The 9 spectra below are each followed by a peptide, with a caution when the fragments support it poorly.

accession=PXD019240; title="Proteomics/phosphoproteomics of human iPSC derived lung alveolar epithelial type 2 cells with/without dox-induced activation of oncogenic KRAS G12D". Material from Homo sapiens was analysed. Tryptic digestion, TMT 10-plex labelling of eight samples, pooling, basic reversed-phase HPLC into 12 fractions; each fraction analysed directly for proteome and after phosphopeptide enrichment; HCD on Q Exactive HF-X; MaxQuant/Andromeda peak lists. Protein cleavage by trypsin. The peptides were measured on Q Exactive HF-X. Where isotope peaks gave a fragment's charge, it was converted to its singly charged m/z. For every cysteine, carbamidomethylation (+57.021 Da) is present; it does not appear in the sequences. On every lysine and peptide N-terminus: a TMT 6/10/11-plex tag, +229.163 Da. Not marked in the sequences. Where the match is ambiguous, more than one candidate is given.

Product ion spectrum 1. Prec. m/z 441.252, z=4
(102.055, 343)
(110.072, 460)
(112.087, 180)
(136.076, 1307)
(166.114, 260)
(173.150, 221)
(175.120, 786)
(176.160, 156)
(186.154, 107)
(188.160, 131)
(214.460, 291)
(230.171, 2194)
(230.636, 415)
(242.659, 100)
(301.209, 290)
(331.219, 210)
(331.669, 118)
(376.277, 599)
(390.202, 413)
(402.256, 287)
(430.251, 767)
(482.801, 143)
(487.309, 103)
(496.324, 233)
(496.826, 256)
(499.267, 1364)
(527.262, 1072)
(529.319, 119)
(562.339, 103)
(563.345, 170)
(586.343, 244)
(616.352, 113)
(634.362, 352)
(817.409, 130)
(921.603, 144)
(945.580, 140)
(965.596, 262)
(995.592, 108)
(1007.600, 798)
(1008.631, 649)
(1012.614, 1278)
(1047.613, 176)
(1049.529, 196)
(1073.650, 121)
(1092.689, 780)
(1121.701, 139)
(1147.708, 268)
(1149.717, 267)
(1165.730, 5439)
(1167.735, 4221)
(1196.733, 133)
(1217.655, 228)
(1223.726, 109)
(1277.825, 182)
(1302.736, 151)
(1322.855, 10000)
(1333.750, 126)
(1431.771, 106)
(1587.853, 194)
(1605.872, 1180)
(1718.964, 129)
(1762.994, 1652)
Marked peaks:
102.055: Imm-E
112.087: Imm-R-NH3
166.114: y2²⁺
175.120: y1
230.171: whole tag
230.636: y3²⁺
301.209: b1
331.219: y2
402.256: a2
430.251: b2
529.319: b3
586.343: b4
1047.613: y6
1302.736: b8
1431.771: b9
Call: AEVGEKTEERR [very likely, 90%]
Taxon: Homo sapiens

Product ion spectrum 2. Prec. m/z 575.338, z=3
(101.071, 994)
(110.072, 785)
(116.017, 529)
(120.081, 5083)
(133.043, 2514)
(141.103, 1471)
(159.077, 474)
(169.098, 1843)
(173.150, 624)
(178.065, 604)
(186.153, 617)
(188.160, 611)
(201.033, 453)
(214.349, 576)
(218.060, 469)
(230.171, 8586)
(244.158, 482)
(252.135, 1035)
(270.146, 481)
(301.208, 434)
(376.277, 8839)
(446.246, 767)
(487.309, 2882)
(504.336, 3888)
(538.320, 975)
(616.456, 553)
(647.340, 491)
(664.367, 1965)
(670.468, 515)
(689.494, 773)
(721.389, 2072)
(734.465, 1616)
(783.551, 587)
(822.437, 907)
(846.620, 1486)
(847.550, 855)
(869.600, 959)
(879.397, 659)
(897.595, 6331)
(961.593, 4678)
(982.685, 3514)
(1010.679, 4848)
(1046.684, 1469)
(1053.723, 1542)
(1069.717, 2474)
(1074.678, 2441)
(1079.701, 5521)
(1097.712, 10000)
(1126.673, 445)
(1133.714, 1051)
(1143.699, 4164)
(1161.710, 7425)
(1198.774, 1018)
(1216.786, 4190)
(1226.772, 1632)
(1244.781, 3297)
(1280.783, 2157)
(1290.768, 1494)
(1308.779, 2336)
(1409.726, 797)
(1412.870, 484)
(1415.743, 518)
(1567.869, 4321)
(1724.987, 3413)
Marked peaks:
230.171: whole tag
376.277: y1
446.246: b2
846.620: y3
1074.678: y5-H2O
Call: SEWMDLKK [very likely, 85%]
Taxon: Homo sapiens

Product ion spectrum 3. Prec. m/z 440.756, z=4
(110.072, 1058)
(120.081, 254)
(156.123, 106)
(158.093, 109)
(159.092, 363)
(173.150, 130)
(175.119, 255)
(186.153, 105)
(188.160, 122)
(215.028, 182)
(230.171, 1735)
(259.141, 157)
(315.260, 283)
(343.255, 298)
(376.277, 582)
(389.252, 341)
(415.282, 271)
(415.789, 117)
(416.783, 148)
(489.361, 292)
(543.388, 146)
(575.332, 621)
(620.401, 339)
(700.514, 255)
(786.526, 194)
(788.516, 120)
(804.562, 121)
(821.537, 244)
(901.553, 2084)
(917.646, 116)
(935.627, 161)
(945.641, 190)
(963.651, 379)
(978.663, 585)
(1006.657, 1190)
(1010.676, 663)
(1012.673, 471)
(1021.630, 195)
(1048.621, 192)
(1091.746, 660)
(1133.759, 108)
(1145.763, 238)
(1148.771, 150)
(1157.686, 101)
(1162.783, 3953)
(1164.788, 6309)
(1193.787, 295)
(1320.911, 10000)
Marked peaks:
110.072: Imm-H
120.081: Imm-F
158.093: y1-NH3
159.092: Imm-W
175.119: y1
230.171: whole tag
259.141: y2-NH3
389.252: y3
575.332: y4
786.526: b3
901.553: b4
1048.621: b5
Call: KAQDFHWLTR [near certain, 99%]
Taxon: Homo sapiens

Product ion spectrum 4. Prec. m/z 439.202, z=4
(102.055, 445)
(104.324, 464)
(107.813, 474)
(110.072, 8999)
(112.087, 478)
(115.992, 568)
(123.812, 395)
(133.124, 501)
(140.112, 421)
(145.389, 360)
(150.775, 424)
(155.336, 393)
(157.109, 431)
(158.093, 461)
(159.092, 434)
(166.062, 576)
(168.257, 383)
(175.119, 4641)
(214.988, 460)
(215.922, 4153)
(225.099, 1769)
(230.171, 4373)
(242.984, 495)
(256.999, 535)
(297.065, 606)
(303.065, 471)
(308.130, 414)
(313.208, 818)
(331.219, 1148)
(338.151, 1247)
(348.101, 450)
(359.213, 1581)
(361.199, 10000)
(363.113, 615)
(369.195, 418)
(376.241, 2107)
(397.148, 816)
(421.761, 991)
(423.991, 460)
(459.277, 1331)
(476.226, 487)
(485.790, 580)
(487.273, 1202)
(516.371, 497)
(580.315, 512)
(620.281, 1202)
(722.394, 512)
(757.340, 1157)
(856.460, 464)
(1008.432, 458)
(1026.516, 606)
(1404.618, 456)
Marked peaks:
102.055: Imm-E
110.072: Imm-H
112.087: Imm-R-NH3
157.109: y1-H2O
158.093: y1-NH3
159.092: Imm-W
175.119: y1
225.099: int(SH)
230.171: whole tag
331.219: a1
359.213: b1
361.199: y2
397.148: int(GDSH)
459.277: a2
476.226: y3
487.273: b2
620.281: y5
757.340: y6
Call: EQNGDSHHSGDWR [near certain, 99%]
Taxon: Homo sapiens

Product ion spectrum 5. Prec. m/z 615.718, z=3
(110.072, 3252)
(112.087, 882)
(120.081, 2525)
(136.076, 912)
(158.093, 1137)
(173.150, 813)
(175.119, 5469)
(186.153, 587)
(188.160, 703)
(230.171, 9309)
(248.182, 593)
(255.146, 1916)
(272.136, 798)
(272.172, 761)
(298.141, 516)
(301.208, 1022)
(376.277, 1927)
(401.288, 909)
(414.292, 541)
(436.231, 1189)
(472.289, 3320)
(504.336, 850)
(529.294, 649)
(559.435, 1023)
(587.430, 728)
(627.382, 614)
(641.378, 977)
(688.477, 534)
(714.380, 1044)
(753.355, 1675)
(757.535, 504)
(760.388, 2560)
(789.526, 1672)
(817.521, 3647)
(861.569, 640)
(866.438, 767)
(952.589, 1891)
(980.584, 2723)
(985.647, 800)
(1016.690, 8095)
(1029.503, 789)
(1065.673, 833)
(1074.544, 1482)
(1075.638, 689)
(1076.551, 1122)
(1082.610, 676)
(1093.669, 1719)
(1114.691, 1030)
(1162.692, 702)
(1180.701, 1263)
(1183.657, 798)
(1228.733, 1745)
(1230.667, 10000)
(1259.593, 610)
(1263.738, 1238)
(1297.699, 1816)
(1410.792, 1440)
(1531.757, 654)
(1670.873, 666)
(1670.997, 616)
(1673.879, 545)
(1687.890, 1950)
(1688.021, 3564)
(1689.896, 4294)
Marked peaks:
230.171: whole tag
376.277: y1
504.336: y2
757.535: b3
985.647: b5
1114.691: b6
1228.733: b7
Call: GLKVEENIQK [very likely, 90%]
Taxon: Homo sapiens

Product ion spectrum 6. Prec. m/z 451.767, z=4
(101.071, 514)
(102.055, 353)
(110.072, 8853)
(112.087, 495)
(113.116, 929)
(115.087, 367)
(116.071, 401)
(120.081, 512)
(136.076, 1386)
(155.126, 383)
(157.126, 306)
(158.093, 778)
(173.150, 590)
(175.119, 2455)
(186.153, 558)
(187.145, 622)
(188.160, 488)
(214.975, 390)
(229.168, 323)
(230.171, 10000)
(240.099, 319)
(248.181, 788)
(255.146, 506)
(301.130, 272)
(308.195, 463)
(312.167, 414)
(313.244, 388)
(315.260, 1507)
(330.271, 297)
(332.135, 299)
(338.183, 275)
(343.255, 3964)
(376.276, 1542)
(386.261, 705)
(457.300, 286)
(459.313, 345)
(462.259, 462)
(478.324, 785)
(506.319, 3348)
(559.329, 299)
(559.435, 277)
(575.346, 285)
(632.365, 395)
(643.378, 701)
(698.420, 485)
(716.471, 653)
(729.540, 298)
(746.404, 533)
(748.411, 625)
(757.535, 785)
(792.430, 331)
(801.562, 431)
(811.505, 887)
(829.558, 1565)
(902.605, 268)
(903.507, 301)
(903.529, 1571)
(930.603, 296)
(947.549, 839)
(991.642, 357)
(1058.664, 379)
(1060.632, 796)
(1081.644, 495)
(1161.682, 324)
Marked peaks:
101.071: Imm-Q
102.055: Imm-E
110.072: Imm-H
112.087: Imm-R-NH3
136.076: Imm-Y
158.093: y1-NH3
175.119: y1
230.171: whole tag
301.130: int(YH)
315.260: a1
343.255: b1
459.313: int(KT)
478.324: a2
506.319: b2
643.378: b3
947.549: y6
1060.632: y7
1161.682: y8
Call: LYHTLGKTQER [near certain, 99%]
Taxon: Homo sapiens

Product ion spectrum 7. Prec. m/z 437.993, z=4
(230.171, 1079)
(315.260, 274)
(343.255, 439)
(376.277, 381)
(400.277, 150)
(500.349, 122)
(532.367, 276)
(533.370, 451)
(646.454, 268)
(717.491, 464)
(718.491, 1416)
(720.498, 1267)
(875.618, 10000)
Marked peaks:
230.171: whole tag
315.260: a1
343.255: b1
Call: LCGEDLKHYR [toss-up, 60%]

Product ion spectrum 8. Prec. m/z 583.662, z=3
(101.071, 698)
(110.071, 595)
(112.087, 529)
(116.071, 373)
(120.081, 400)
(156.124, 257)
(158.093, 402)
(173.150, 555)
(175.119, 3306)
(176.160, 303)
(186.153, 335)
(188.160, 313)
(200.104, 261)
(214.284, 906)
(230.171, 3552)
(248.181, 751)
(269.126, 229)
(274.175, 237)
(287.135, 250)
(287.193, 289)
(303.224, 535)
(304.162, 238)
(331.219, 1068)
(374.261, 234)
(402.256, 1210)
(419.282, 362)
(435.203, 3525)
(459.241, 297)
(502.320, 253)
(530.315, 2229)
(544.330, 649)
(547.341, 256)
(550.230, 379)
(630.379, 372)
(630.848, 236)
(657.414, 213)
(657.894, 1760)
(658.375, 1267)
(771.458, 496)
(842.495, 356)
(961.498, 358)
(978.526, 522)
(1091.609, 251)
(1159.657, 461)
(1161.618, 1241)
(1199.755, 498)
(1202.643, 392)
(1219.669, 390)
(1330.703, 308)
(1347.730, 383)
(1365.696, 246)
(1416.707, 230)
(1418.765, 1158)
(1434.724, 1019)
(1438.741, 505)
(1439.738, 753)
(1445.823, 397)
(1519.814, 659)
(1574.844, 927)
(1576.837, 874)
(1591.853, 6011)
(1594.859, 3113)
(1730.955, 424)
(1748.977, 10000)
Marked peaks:
101.071: Imm-Q
112.087: Imm-R-NH3
158.093: y1-NH3
175.119: y1
230.171: whole tag
287.135: y2-NH3
303.224: a1
304.162: y2
331.219: b1
374.261: a2
402.256: b2
435.203: y3
502.320: a3
530.315: b3
544.330: int(AKD)
550.230: y4
630.379: a4
657.414: int(IAKD)
657.894: b8²⁺
658.375: b4
771.458: b5
842.495: b6
961.498: y6-NH3
978.526: y6
1091.609: y7
1199.755: b7
1202.643: y8-NH3
1219.669: y8
1330.703: y9-NH3
1347.730: y9
1418.765: y10
1445.823: b9
1748.977: parent
Call: TAQQIAKDMER [near certain, 99%]

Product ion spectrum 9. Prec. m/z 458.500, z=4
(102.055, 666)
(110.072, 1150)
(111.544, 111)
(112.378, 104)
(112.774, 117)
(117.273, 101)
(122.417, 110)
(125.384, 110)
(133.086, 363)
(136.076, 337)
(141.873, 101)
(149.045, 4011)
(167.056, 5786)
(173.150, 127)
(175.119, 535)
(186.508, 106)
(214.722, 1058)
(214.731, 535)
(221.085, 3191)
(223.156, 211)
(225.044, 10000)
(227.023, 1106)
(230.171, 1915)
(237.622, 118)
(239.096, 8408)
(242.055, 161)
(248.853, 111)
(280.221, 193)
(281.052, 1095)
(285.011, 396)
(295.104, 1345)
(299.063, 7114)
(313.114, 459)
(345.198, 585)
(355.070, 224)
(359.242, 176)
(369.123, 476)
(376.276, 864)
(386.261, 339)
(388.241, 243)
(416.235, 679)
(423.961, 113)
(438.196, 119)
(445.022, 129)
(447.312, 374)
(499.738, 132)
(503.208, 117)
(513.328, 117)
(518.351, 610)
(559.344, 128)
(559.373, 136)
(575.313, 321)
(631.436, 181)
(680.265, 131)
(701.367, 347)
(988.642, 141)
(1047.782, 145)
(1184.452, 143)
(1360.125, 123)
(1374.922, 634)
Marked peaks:
102.055: Imm-E
110.072: Imm-H
230.171: whole tag
345.198: b1
376.276: y1
388.241: a2
416.235: b2
447.312: y2
518.351: y3
631.436: y4
Call: DAEGSTCLHLAAK [very likely, 90%]
Taxon: Homo sapiens